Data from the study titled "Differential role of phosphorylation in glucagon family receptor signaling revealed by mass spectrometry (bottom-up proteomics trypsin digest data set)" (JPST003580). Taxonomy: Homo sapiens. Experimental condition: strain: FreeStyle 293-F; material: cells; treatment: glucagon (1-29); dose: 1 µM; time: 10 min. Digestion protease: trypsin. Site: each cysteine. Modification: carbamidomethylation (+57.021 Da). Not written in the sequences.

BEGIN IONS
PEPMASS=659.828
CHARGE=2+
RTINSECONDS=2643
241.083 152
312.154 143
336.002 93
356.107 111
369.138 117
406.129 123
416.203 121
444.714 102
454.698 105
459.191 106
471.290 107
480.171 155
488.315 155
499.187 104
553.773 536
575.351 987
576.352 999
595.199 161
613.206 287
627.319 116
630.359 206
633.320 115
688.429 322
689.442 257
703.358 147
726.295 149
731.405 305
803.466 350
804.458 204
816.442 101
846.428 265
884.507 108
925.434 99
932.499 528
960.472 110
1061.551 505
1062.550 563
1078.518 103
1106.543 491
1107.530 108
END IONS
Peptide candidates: {"EQEEDISSLIR": "firm, 99%"}
Modifications: none | Chemical formula: C54H91N15O23 | Explained intensity: 43% | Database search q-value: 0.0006 | Taxon: Homo sapiens | Precursor neutral mass: 1317.641 Da | Cleavage: one end was not made by the enzyme
Fragment ions:
575.351  y5
1062.550  y9 13C
932.499  y8
1061.551  y9
803.466  y7
688.429  y6
613.206  b5-18
488.315  y4
241.083  b2-17
726.295  b6-18
369.138  b3-18
471.290  y4-17